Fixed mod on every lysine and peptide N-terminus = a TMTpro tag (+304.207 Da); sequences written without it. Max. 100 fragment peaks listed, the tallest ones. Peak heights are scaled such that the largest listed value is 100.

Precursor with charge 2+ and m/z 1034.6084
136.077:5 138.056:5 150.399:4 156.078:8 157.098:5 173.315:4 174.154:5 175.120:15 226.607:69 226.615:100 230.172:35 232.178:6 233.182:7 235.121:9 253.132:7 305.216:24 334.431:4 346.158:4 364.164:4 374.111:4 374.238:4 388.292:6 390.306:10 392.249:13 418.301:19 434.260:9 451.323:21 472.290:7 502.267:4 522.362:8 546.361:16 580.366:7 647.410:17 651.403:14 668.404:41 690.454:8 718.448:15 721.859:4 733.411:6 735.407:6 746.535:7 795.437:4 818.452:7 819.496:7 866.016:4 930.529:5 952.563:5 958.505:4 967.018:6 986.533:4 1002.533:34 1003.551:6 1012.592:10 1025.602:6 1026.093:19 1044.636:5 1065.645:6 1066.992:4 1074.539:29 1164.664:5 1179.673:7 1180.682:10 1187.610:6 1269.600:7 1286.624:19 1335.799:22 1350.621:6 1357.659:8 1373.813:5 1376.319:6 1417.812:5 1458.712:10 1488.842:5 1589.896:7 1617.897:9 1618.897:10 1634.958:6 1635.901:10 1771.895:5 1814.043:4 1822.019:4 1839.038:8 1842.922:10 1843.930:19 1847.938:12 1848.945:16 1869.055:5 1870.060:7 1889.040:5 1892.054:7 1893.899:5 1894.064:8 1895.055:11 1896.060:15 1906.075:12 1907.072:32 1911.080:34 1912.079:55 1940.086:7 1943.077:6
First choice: ELADNRLTTVAEK (secure, 99%)
Monoisotopic mass: 2067.1821 Da; Precursor mass error: +9.7 ppm; Matched intensity: 20%; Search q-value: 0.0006; Order not fixed by the main ion series: L2-D4, N5-R6, T8-V10
Peaks accounted for: intact tag 305.216, b1 434.260, y1 451.323, y2 580.366, y3 651.403, y9(2+) 668.404, b4 733.411, y6 952.563, b6-NH3 986.533, b6 1003.551, precursor-H2O(2+) 1025.602, precursor-NH3(2+) 1026.093, y7 1065.645, y9 1335.799, b10 1417.812, b11 1488.842, a12 1589.896, b12 1617.897, b12 13C 1618.897, y12 1634.958

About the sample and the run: Species sampled: Mus musculus. The study examines how protein solubility changes in mouse neocortex during aging, profiling the insoluble proteome (insolubilome) as a readout of proteostasis. Neocortex tissue fractions from mice of different ages were labelled with 18-plex TMT, pooled and fractionated, so every run contains all conditions. The sample: run type: fraction series; material: neocortex; fraction: basic pH fraction 64. The enzyme used for digestion was trypsin. Instrument and fragmentation method: Orbitrap Exploris 480, HCD.